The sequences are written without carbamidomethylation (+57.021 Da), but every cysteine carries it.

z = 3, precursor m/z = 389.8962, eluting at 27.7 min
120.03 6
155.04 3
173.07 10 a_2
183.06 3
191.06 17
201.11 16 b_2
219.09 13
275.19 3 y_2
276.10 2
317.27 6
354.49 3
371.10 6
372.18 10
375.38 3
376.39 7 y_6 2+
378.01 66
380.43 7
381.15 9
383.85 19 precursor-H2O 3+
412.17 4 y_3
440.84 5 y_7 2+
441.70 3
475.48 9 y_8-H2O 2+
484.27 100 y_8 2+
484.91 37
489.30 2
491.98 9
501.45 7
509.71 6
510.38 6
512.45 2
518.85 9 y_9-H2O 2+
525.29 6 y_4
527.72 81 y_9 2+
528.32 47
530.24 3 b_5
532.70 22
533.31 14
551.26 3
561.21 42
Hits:
1. LSSELLLHQK (99%)
Modified residues: none; Calculated mass: 1166.6659 Da; Mass error: +0.7 ppm; Intensity explained: 43%; Observed mass: 1166.667 Da; Residues whose order the peaks leave open: Q9-K10

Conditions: MS instrument: Orbitrap Fusion ETD | fragmentation: CID. Fragment tolerance: 0.5 m/z. Material: synthetic peptides.